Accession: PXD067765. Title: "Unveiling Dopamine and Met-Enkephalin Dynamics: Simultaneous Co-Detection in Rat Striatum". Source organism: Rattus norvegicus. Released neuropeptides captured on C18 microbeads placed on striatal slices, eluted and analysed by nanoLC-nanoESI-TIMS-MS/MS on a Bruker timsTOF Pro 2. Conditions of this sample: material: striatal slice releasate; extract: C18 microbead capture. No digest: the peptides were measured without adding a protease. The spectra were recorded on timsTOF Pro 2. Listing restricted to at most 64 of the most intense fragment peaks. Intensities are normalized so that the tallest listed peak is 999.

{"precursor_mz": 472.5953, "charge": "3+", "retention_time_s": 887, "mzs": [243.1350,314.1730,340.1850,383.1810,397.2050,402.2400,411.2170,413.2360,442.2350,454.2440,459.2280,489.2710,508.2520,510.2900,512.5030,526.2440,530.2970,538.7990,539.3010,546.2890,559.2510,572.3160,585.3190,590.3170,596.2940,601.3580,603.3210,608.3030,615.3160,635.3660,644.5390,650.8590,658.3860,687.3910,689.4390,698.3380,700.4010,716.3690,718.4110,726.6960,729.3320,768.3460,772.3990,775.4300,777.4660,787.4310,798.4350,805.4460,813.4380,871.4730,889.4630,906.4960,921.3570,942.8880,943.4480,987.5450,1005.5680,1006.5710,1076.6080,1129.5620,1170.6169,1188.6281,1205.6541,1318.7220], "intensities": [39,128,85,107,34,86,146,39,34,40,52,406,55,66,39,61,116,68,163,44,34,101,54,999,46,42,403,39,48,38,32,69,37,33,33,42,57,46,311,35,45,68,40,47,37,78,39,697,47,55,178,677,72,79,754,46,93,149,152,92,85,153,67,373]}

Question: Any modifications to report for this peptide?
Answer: The answer is no.

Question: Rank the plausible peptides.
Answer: {"PIEAVTSKTSNIR": "high"}

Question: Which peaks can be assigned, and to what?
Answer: 590.3170 = y5, 805.4460 = y7, 906.4960 = y8, 489.2710 = y4, 603.3210 = y11²⁺, 1318.7220 = y12, 718.4110 = y6, 889.4630 = y8-NH3, 1188.6281 = y11-NH3, 1076.6080 = y10, 411.2170 = b4, 314.1730 = int IEA, 530.2970 = y10-NH3²⁺, 572.3160 = y5-H2O, 1005.5680 = y9, 402.2400 = y3, 340.1850 = b3, 787.4310 = y7-H2O, 650.8590 = y12-H2O²⁺, 538.7990 = y10²⁺, 1205.6541 = y11, 510.2900 = b5, 700.4010 = y6-H2O, 987.5450 = y9-H2O, 243.1350 = int IE, 413.2360 = int IEAV

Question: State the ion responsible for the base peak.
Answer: You are looking at y5 at m/z 590.3170, which corresponds to the last 5 residues (TSNIR), charge 1+.

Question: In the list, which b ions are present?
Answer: b3, b4 and b5.

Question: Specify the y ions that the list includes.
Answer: y3, y4, y5, y6, y7, y8, y9, y10, y11 and y12.